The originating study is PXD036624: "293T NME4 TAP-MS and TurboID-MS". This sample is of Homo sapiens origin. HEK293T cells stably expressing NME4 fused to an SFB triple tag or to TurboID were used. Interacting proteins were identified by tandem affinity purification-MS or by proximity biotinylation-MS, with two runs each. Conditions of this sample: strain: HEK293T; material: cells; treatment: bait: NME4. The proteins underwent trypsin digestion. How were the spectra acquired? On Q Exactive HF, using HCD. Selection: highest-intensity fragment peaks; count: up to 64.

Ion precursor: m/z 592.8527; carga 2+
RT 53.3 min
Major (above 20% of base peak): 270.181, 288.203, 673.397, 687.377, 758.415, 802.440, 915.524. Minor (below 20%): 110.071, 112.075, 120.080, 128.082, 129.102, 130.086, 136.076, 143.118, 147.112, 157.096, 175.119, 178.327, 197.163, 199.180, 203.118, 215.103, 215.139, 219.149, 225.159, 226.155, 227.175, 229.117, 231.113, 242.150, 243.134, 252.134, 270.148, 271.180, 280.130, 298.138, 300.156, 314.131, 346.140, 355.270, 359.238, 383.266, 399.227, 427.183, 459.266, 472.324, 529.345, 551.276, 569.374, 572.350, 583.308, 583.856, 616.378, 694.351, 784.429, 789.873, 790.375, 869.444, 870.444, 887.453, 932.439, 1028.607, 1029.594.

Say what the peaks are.
- 175.119: y1
- 288.203: y2
- 359.238: y3
- 472.324: y4
- 529.345: y5
- 616.378: y6
- 673.397: y7
- 802.440: y8
- 915.524: y9
- 1028.607: y10
- 157.096: b2
- 270.181: b3
- 383.266: b4
- 784.429: y8-H2O
- 129.102: a2
- 355.270: a4
- 199.180: internal LL-CO
- 215.139: internal LE-CO
- 227.175: internal LL
- 242.150: internal GLA
- 243.134: internal LE
- 300.156: internal LEG

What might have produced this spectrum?
GVLLEGSGLALR
ID confidence: firm

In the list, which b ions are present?
b2, b3 and b4.

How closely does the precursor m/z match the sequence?
Computed m/z 592.8535, giving -1.4 ppm error.

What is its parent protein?
Thioredoxin-dependent peroxide reductase, mitochondrial (PRDX3, P30048), residues 173 to 184.

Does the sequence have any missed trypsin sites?
None were missed.